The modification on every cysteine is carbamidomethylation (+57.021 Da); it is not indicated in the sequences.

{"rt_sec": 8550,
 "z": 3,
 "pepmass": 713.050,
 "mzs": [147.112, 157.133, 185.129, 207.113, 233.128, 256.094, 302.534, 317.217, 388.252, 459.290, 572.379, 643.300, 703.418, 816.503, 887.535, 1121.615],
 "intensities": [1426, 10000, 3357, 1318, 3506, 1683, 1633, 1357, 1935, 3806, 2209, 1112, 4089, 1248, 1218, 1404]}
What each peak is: y1 (147.112), y3 (317.217), y4 (388.252), y5 (459.290), y6 (572.379), y7 (703.418), y8 (816.503), y9 (887.535), b2 (185.129), b7 (643.300), a2 (157.133)
Sequence: ALDSAANPYLAYALMLAAGLK
Certainty: almost certain, 99%
Calculated monoisotopic mass: 2136.1289 Da | Explained intensity: 77% | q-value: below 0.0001 | Protein: Type I glutamate--ammonia ligase (glnA, A0ACD4BAU1) | Precursor neutral mass: 2136.128 Da | Order not fixed by the main ion series: A1-L2, D3-N7, P8-Y12, G19-L20

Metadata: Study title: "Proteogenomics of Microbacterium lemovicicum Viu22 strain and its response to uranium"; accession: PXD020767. Organism(s): Microbacterium sp. LEw-1055. Sample conditions: strain: Viu22. Protease: trypsin. Mass spectrometer used: Q Exactive HF.